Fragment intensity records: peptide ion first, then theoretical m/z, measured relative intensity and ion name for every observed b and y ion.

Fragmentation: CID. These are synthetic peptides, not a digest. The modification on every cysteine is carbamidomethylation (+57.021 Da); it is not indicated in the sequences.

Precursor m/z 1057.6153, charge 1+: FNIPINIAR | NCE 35
359.24 12% "y3", 375.20 12% "b3", 472.26 21% "b4", 473.28 18% "y4"
585.34 20% "b5", 586.37 9% "y5", 683.42 100% "y6", 699.38 47% "b6"
796.50 57% "y7", 812.47 67% "b7", 883.50 30% "b8", 910.55 29% "y8"

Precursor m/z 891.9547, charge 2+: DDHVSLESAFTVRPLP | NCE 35
326.21 3% "y3", 368.12 13% "b3", 467.19 16% "b4", 482.31 28% "y4"
554.22 5% "b5", 581.38 11% "y5", 667.30 7% "b6", 682.42 24% "y6"
729.35 13% "b13++", 776.93 27% "y14++", 777.88 11% "b14++", 796.35 23% "b7"
829.49 25% "y7", 834.44 100% "y15++", 883.38 8% "b8", 900.53 9% "y8"
954.42 10% "b9", 987.56 28% "y9", 1101.48 18% "b10", 1116.60 27% "y10"
1202.53 7% "b11", 1229.69 11% "y11", 1301.60 14% "b12", 1316.72 52% "y12"
1415.79 8% "y13", 1457.70 20% "b13"

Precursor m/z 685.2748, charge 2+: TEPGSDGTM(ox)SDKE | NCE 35
276.16 16% "y2", 328.15 22% "b3", 472.20 11% "b5", 478.21 32% "y4"
570.23 5% "y11++", 587.23 97% "b6", 611.75 5% "b12++", 625.25 24% "y5"
644.25 46% "b7", 726.30 14% "y6", 745.30 8% "b8", 783.32 100% "y7"
892.34 8% "b9", 898.35 41% "y8", 979.37 5% "b10", 985.38 22% "y9"
1042.40 81% "y10", 1094.39 51% "b11", 1222.49 3% "b12"

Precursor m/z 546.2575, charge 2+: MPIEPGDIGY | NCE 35
182.08 55% "y1", 229.10 3% "b2", 239.10 55% "y2", 342.18 19% "b3"
352.19 17% "y3", 467.21 5% "y4", 471.23 56% "b4", 524.24 30% "y5"
621.29 62% "y6", 625.30 3% "b6", 740.33 23% "b7", 750.33 16% "y7"
853.41 95% "b8", 863.41 3% "y8", 910.43 100% "b9"

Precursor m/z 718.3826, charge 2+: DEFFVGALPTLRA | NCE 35
245.08 3% "b2", 246.16 2% "y2", 359.24 1% "y3", 392.15 10% "b3"
460.29 1% "y4", 522.81 2% "y10++", 539.21 20% "b4", 557.34 100% "y5"
638.28 39% "b5", 670.42 30% "y6", 673.86 12% "b12++", 695.30 15% "b6"
741.46 11% "y7", 766.34 26% "b7", 798.48 82% "y8", 879.42 78% "b8"
897.55 27% "y9", 1044.62 8% "y10", 1077.53 1% "b10", 1190.61 4% "b11"
1191.69 5% "y11"

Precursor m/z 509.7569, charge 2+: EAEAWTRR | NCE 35
175.12 32% "y1", 201.09 12% "b2", 309.68 6% "y4++", 330.13 6% "b3"
331.22 6% "y2", 345.20 100% "y5++", 401.17 6% "b4", 409.72 18% "y6++"
422.70 6% "b7++", 432.27 15% "y3", 445.24 100% "y7++", 587.25 9% "b5"
618.35 12% "y4", 688.29 3% "b6", 689.38 3% "y5", 844.39 44% "b7"
889.46 6% "y7"

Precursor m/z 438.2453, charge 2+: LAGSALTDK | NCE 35
185.13 31% "b2", 242.15 2% "b3", 262.14 1% "y2", 329.18 3% "b4"
363.19 4% "y3", 381.70 2% "y8++", 400.22 2% "b5", 476.27 5% "y4"
513.30 2% "b6", 547.31 7% "y5", 634.34 4% "y6", 691.36 100% "y7"
729.38 1% "b8", 762.40 16% "y8"

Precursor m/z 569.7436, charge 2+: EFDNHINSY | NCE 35
182.08 54% "y1", 269.11 100% "y2", 277.12 6% "b2", 317.15 8% "y5++"
374.17 9% "y6++", 383.16 21% "y3", 392.15 3% "b3", 431.69 3% "y7++"
435.69 5% "b7++", 479.21 63% "b8++", 496.24 6% "y4", 505.22 33% "y8++"
506.19 21% "b4", 633.30 4% "y5", 643.25 4% "b5", 747.34 9% "y6"
756.33 14% "b6", 862.37 21% "y7", 870.37 37% "b7", 957.41 18% "b8"
1009.44 1% "y8"

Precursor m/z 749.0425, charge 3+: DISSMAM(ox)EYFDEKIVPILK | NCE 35
229.12 3% "b2", 316.15 2% "b3", 470.33 4% "y4", 527.83 3% "y9++"
534.22 1% "b5", 569.40 2% "y5", 601.36 5% "y10++", 605.26 1% "b6"
682.49 4% "y6", 820.93 11% "y13++", 856.45 31% "y14++", 921.97 15% "y15++"
965.49 24% "y16++", 1009.00 100% "y17++"

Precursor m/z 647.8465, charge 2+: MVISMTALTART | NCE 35
231.12 4% "b2", 276.17 3% "y2", 344.20 3% "b3", 347.20 5% "y3"
431.23 4% "b4", 448.25 13% "y4", 532.79 4% "y10++", 561.34 10% "y5"
562.27 6% "b5", 588.32 100% "b11++", 632.37 7% "y6", 663.32 2% "b6"
733.42 12% "y7", 734.36 8% "b7", 847.44 7% "b8", 864.46 3% "y8"
948.49 4% "b9", 951.49 9% "y9", 1019.53 2% "b10", 1064.58 9% "y10"

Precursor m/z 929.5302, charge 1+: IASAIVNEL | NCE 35
272.16 1% "b3", 343.20 13% "b4", 375.19 3% "y3", 456.28 28% "b5"
474.26 11% "y4", 555.35 37% "b6", 587.34 9% "y5", 658.38 4% "y6"
669.39 20% "b7", 745.41 13% "y7", 798.44 100% "b8", 816.45 2% "y8"

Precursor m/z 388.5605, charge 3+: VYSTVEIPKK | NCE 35
243.18 3% "y4++", 263.14 10% "b2", 357.23 3% "y6++", 372.26 5% "y3"
407.76 2% "y7++", 451.22 100% "b4", 485.34 2% "y4", 532.80 43% "y9++"
614.39 2% "y5", 679.33 2% "b6", 713.46 2% "y6"

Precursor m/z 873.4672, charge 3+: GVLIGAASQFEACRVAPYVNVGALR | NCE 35
270.18 3% "b3", 288.20 2% "y2", 359.24 1% "y3", 364.72 2% "y7++"
383.27 3% "b4", 416.26 4% "y4", 440.29 2% "b5", 446.26 2% "y8++"
494.78 13% "y9++", 511.32 5% "b6", 515.33 4% "y5", 530.30 7% "y10++"
582.36 6% "b7", 629.37 9% "y6", 657.89 4% "y12++", 669.39 10% "b8"
728.44 14% "y7", 730.87 15% "b14++", 737.90 10% "y13++", 773.42 23% "y14++"
780.40 40% "b15++", 797.45 14% "b9", 815.92 100% "b16++", 837.94 32% "y15++"
864.45 32% "b17++", 891.50 9% "y8", 911.48 13% "y16++", 944.52 8% "b10"
945.98 8% "b18++", 975.50 13% "y17++", 988.56 79% "y9", 995.51 8% "b19++"
1019.02 32% "y18++", 1052.54 9% "b20++", 1054.54 19% "y19++", 1059.59 28% "y10"
1073.56 9% "b11", 1090.06 11% "y20++", 1102.07 9% "b21++", 1118.57 54% "y21++"
1130.58 8% "b22++", 1144.60 8% "b12", 1158.66 6% "y11", 1166.10 6% "b23++"
1175.11 8% "y22++", 1222.64 4% "b24++", 1231.65 3% "y23++", 1304.63 2% "b13"
1314.76 2% "y12", 1474.79 1% "y13", 1559.80 1% "b15", 1630.84 4% "b16"